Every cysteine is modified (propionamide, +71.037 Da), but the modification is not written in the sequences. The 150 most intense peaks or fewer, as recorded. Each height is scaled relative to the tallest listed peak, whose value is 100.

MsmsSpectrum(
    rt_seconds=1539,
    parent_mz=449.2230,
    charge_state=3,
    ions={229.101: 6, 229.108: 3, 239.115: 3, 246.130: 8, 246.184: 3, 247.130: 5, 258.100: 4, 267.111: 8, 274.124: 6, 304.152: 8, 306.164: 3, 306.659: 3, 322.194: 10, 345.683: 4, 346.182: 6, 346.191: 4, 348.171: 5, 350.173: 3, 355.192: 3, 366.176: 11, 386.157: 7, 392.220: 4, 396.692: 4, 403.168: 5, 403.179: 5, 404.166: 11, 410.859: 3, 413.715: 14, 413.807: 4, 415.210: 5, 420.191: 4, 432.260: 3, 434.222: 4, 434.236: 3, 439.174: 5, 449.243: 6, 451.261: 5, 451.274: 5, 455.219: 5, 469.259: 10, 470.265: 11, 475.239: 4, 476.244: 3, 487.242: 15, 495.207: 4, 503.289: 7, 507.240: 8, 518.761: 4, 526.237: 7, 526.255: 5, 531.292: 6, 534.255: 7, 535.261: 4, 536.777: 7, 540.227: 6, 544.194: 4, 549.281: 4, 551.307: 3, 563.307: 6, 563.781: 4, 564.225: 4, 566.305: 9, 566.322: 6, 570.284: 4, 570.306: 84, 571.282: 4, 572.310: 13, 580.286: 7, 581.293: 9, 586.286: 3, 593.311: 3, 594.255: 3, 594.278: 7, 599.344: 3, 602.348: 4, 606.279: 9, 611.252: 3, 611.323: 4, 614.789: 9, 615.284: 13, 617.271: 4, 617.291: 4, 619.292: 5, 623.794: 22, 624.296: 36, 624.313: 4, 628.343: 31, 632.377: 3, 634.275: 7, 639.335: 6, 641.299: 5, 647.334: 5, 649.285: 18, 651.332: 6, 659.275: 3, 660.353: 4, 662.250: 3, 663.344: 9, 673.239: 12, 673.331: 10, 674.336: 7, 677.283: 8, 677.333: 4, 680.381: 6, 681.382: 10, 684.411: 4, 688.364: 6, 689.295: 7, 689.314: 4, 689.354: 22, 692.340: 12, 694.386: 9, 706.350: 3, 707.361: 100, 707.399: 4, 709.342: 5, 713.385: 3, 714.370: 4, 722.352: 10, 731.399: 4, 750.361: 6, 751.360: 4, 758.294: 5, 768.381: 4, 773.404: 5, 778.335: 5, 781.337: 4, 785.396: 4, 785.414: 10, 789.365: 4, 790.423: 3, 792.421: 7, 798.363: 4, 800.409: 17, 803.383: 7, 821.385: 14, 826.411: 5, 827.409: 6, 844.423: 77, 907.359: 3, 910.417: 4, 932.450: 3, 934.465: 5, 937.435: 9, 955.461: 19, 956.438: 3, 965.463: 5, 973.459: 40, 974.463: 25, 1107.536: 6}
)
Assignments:
ion	m/z
y5	707.36
y4	570.31
y6	844.42
y7	973.46
y7 iso1	974.46
y9++	623.79
y5-H2O	689.35
y7-H2O	955.46
y7++	487.24
y6-H2O++	413.72
y9-NH3++	615.28
int(VEH)	366.18
y3	469.26
y2	322.19
parent++	673.33
y9-H2O++	614.79
int(EH)	267.11
a2	246.13
y8++	536.78
int(CVEH)	540.23
b2	274.12
y6-NH3	827.41
int(CVE)	403.17
y6-H2O	826.41
int(VEH-H2O)	348.17
int(HT)	239.12
y7-NH3	956.44
Possible peptides: {"VCVEHHTFFR": "confident"}
Chemical formula: C61H88N18O15S
Calculated monoisotopic mass: 1344.6397 Da
Cleavages seen: 8 of 9
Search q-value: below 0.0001
Measured neutral mass: 1344.647 Da
Order not shown by the fragments: F9-R10

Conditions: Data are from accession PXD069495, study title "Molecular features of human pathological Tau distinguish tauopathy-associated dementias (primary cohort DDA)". Species: Homo sapiens. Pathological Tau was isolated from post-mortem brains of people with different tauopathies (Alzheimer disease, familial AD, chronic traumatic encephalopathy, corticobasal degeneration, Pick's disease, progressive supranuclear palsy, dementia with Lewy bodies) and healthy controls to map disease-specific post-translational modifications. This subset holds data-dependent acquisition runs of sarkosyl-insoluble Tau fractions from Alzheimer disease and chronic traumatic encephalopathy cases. Conditions of this sample: material: cerebral cortex; clinical group: chronic traumatic encephalopathy; extract: sarkosyl-insoluble fraction. Peptides were generated by digestion with trypsin. What were the spectra measured on? timsTOF Pro.